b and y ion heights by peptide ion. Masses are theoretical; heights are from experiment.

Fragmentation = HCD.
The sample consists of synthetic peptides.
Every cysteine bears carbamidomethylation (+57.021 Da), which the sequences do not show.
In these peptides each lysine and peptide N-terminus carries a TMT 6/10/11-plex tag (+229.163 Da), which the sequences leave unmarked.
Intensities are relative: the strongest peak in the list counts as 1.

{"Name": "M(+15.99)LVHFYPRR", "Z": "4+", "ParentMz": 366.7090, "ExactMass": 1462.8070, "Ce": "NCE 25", "ions": {"175.119": [0.14, "y1"], "214.640": [0.03, "y3++"], "292.493": [0.36, "y6+++"], "296.172": [0.05, "y4++"], "325.515": [0.03, "y7+++"], "363.210": [0.03, "y8+++"], "363.712": [0.04, "b4++"], "369.706": [0.54, "y5++"], "377.206": [0.26, "b1"], "428.273": [0.06, "y3"], "430.572": [0.03, "b8+++"], "437.246": [0.02, "b5++"], "438.235": [1.00, "y6++"], "487.770": [0.10, "y7++"], "490.290": [0.31, "b2"], "544.312": [0.04, "y8++"], "589.358": [0.08, "b3"], "591.336": [0.05, "y4"], "738.405": [0.04, "y5"]}}

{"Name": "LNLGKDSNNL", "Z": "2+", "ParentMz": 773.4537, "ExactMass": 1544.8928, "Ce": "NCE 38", "ions": {"132.102": [0.03, "y1"], "343.254": [0.42, "b1"], "457.297": [0.34, "b2"], "492.834": [0.07, "b5++"], "550.347": [1.00, "b6++"], "570.381": [0.16, "b3"], "593.863": [0.09, "b7++"], "627.403": [0.09, "b4"], "650.885": [0.28, "b8++"], "707.906": [0.41, "b9++"], "919.505": [0.05, "y6"], "976.526": [0.24, "y7"], "1089.610": [0.13, "y8"], "1203.653": [0.21, "y9"]}}

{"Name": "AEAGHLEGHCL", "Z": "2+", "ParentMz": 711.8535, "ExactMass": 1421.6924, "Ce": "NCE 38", "ions": {"132.102": [0.01, "y1"], "292.133": [0.42, "y2"], "301.207": [0.15, "b1"], "348.187": [0.73, "b5++"], "404.729": [0.23, "b6++"], "429.191": [0.33, "y3"], "430.250": [0.26, "b2"], "469.251": [0.45, "b7++"], "486.213": [0.20, "y4"], "497.761": [0.57, "b8++"], "501.287": [0.19, "b3"], "558.308": [0.59, "b4"], "566.291": [0.45, "b9++"], "615.255": [0.13, "y5"], "646.306": [0.22, "b10++"], "695.367": [1.00, "b5"], "728.340": [0.07, "y6"], "808.451": [0.41, "b6"], "865.398": [0.03, "y7"], "922.420": [0.02, "y8"], "937.494": [0.44, "b7"], "994.516": [0.45, "b8"], "1122.500": [0.02, "y10"], "1131.574": [0.03, "b9"]}}

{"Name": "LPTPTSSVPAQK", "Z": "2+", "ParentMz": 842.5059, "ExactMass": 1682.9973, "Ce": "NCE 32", "ions": {"343.254": [0.95, "b1"], "376.276": [0.14, "y1"], "440.307": [0.04, "b2"], "504.334": [0.07, "y2"], "541.355": [0.18, "b3"], "572.332": [0.09, "y9++"], "575.371": [0.02, "y3"], "622.856": [0.01, "y10++"], "671.382": [0.12, "y11++"], "672.424": [1.00, "y4"], "739.455": [0.03, "b5"], "771.493": [0.07, "y5"], "826.487": [0.03, "b6"], "858.525": [0.07, "y6"], "913.519": [0.09, "b7"], "945.557": [0.09, "y7"], "1012.588": [0.18, "b8"], "1046.604": [0.03, "y8"], "1143.657": [0.28, "y9"], "1180.677": [0.02, "b10"], "1244.705": [0.03, "y10"], "1308.736": [0.04, "b11"], "1341.758": [0.63, "y11"]}}

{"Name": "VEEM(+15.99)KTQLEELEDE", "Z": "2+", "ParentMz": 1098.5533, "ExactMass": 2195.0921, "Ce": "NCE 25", "ions": {"263.087": [0.01, "y2"], "329.239": [0.09, "b1"], "392.130": [0.01, "y3"], "458.281": [0.08, "b2"], "505.214": [0.02, "y4"], "587.324": [0.08, "b3"], "634.257": [0.02, "y5"], "660.865": [0.09, "b7++"], "717.407": [0.17, "b8++"], "734.359": [0.02, "b4"], "763.299": [0.03, "y6"], "781.929": [0.33, "b9++"], "846.450": [0.46, "b10++"], "876.383": [0.03, "y7"], "902.992": [0.52, "b11++"], "967.513": [0.62, "b12++"], "1004.442": [0.02, "y8"], "1025.027": [1.00, "b13++"], "1105.490": [0.01, "y9"], "1192.665": [0.02, "b6"], "1320.723": [0.02, "b7"], "1433.807": [0.02, "b8"]}}

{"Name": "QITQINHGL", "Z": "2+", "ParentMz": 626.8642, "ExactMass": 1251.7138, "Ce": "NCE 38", "ions": {"189.123": [0.03, "y2"], "326.182": [0.67, "y3"], "358.229": [0.49, "b1"], "440.225": [0.14, "y4"], "471.313": [0.41, "b2"], "532.806": [0.19, "b7++"], "553.309": [0.11, "y5"], "561.317": [0.17, "b8++"], "572.361": [0.38, "b3"], "700.419": [1.00, "b4"], "782.416": [0.02, "y7"], "813.503": [0.43, "b5"], "895.500": [0.02, "y8"], "927.546": [0.62, "b6"]}}

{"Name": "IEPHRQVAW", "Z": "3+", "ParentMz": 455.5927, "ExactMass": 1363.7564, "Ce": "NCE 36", "ions": {"205.097": [0.41, "y1"], "276.134": [0.08, "y2"], "343.254": [0.37, "b1"], "353.708": [0.03, "b4++"], "398.714": [0.03, "y6++"], "431.758": [0.67, "b5++"], "447.241": [0.03, "y7++"], "472.297": [1.00, "b2"], "495.788": [0.73, "b6++"], "545.322": [0.60, "b7++"], "569.350": [0.13, "b3"], "580.841": [0.25, "b8++"], "659.362": [0.16, "y5"], "706.409": [0.11, "b4"], "796.421": [0.15, "y6"], "893.474": [0.03, "y7"]}}

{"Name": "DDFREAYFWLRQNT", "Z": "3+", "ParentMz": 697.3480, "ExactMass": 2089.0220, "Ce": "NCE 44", "ions": {"120.066": [0.04, "y1"], "234.108": [0.03, "y2"], "345.197": [0.34, "b1"], "382.200": [0.08, "b4++"], "446.722": [0.06, "b5++"], "460.224": [1.00, "b2"], "482.240": [0.10, "b6++"], "482.754": [0.04, "y7++"], "518.268": [0.06, "y4"], "563.772": [0.21, "b7++"], "564.285": [0.12, "y8++"], "607.292": [0.15, "b3"], "631.352": [0.07, "y5"], "637.306": [0.29, "b8++"], "730.346": [0.15, "b9++"], "815.910": [0.09, "y12++"], "817.432": [0.09, "y6"], "964.500": [0.08, "y7"], "1127.563": [0.06, "y8"], "1198.600": [0.04, "y9"], "1273.605": [0.03, "b8"]}}

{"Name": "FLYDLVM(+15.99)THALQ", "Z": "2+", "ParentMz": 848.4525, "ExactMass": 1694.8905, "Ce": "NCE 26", "ions": {"377.239": [0.04, "b1"], "468.257": [0.06, "y4"], "490.323": [0.03, "b2"], "569.304": [0.04, "y5"], "653.386": [0.02, "b3"], "683.357": [0.43, "b9++"], "716.340": [0.04, "y6"], "718.876": [0.93, "b10++"], "768.413": [0.16, "b4"], "775.418": [1.00, "b11++"], "881.497": [0.08, "b5"], "928.492": [0.06, "y8"], "980.565": [0.16, "b6"], "1127.601": [0.12, "b7"], "1228.649": [0.11, "b8"], "1319.666": [0.02, "y11"], "1365.707": [0.02, "b9"]}}

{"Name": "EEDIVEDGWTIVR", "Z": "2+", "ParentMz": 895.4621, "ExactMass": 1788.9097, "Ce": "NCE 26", "ions": {"175.119": [0.24, "y1"], "274.187": [0.03, "y2"], "359.213": [0.16, "b1"], "387.271": [0.02, "y3"], "488.255": [0.13, "b2"], "488.319": [0.01, "y4"], "603.282": [0.63, "b3"], "674.398": [0.01, "y5"], "716.366": [0.16, "b4"], "731.420": [1.00, "y6"], "815.435": [0.14, "b5"], "846.447": [0.15, "y7"], "944.477": [0.15, "b6"], "975.489": [0.09, "y8"], "1059.504": [0.71, "b7"], "1074.558": [0.11, "y9"], "1116.526": [0.06, "b8"], "1187.642": [0.32, "y10"], "1302.669": [0.11, "y11"], "1403.653": [0.03, "b10"], "1431.711": [0.08, "y12"], "1516.737": [0.03, "b11"], "1615.805": [0.06, "b12"]}}

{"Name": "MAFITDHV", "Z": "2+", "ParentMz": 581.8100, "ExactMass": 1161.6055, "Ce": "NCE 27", "ions": {"255.145": [0.45, "y2"], "361.211": [0.03, "b1"], "370.172": [0.11, "y3"], "432.248": [0.05, "b2"], "471.220": [0.08, "y4"], "523.271": [1.00, "b7++"], "579.316": [0.13, "b3"], "692.400": [0.16, "b4"], "731.372": [0.02, "y6"], "793.448": [0.13, "b5"], "802.409": [0.02, "y7"], "908.475": [0.79, "b6"]}}

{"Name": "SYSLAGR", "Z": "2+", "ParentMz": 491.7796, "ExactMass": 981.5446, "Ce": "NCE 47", "ions": {"175.119": [0.72, "y1"], "232.140": [0.11, "y2"], "303.178": [0.14, "y3"], "317.202": [0.47, "b1"], "416.262": [0.10, "y4"], "480.266": [0.42, "b2"], "503.294": [0.14, "y5"], "567.298": [1.00, "b3"], "666.357": [0.11, "y6"], "680.382": [0.24, "b4"], "751.419": [0.04, "b5"]}}

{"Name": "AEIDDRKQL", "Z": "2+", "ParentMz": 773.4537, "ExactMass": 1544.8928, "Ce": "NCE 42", "ions": {"301.207": [0.57, "b1"], "387.263": [0.39, "y4++"], "430.250": [1.00, "b2"], "444.777": [0.42, "y5++"], "465.248": [0.10, "b6++"], "502.290": [0.09, "y6++"], "543.334": [0.18, "b3"], "558.832": [0.09, "y7++"], "617.418": [0.42, "y3"], "658.361": [0.93, "b4"], "707.906": [0.21, "b8++"], "888.546": [0.93, "y5"], "929.489": [0.20, "b6"], "1003.573": [0.13, "y6"], "1116.657": [0.18, "y7"], "1245.700": [0.09, "y8"]}}